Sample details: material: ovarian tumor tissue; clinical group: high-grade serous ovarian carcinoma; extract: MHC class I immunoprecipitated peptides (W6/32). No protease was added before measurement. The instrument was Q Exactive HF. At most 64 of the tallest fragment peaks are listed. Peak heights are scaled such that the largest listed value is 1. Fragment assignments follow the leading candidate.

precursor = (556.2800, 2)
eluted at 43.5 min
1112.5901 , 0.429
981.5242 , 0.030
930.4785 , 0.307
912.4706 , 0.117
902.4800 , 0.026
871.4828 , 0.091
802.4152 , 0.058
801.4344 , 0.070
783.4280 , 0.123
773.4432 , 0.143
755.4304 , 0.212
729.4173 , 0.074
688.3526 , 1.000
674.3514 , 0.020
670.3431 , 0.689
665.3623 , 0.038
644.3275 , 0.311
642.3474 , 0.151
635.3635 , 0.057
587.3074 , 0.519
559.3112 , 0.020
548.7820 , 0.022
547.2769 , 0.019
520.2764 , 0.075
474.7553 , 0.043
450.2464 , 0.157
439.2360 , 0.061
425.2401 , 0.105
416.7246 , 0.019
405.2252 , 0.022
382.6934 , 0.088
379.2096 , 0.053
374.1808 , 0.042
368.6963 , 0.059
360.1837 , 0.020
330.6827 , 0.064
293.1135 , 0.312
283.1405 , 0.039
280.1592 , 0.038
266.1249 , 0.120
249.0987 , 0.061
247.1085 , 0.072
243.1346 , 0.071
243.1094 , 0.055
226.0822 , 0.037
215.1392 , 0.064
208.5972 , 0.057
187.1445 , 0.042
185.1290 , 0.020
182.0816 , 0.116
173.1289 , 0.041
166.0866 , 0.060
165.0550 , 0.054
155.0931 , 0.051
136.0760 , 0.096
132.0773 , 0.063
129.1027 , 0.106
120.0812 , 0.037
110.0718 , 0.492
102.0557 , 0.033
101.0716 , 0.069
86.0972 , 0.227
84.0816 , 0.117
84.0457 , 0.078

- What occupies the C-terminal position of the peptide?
  Y, that is, tyrosine.

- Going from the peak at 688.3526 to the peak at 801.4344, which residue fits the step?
  The spacing comes out at 113.0818. That corresponds to leucine or isoleucine (L/I), residue mass 113.0841.

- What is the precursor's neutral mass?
  1110.545 Da, i.e. (m/z − 1.00728) × 2.

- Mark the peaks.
  182.0816: y1 +Y | 266.1249: b2 +HQ | 450.2464: b4 +AI | 587.3074: b5 +H | 688.3526: b6 +T | 801.4344: b7 +I | 930.4785: b8 +E | 293.1135: y2-H2O | 249.0987: b2-NH3 | 670.3431: b6-H2O | 783.4280: b7-H2O | 912.4706: b8-H2O | 559.3112: a5 | 773.4432: a7 | 902.4800: a8 | 547.2769: precursor-H2O++ | 185.1290: int(AI) | 187.1445: int(TI-CO) | 215.1392: int(TI) | 243.1346: int(IE) | 84.0457: E-H2O immonium | 86.0972: L/I immonium | 101.0716: Q immonium | 102.0557: E immonium | 110.0718: H immonium | 136.0760: Y immonium

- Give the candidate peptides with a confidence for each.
  HQAIHTIEY 0.99

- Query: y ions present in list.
  y1.

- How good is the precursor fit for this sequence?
  The theoretical value, m/z 556.2802, yields a relative error of -0.3 ppm.

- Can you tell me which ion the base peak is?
  m/z 688.3526 is due to b6, that is, the first 6 residues (HQAIHT), charge 1+.

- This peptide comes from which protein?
  V-type proton ATPase 116 kDa subunit a 1 (ATP6V0A1, Q93050), residues 719 to 727 (shared; other genes: 1).